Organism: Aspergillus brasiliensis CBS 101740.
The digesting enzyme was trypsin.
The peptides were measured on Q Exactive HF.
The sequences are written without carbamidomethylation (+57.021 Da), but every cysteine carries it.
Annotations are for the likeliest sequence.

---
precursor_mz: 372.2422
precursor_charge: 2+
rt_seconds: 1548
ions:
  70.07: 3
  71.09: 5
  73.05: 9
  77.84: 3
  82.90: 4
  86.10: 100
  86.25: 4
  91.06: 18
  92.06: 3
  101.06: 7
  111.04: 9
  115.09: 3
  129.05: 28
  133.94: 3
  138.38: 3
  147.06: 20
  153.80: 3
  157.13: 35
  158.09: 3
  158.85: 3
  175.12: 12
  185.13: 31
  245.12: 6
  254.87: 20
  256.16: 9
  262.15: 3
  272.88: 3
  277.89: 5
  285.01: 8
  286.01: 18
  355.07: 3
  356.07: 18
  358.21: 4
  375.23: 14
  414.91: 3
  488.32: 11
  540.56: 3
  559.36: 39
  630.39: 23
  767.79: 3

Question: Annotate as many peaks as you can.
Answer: {"y1": 175.12, "y2": 262.15, "y3": 375.23, "y4": 488.32, "y5": 559.36, "y6": 630.39, "b2": 185.13, "b3": 256.16, "y1-NH3": 158.09, "y2-NH3": 245.12, "y3-NH3": 358.21, "a2": 157.13, "imm. L/I": 86.10}

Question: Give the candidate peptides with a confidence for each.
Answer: IAAIISR - confident, 99%

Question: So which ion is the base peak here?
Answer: The peak at m/z 86.10 is imm. L/I: the immonium ion of leucine or isoleucine.

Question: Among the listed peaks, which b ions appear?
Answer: b2 and b3.

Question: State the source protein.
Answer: Eukaryotic translation initiation factor 3 subunit C (NIP1, A0A1L9UYV2), residues 745 to 751.

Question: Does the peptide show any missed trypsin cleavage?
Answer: It has none.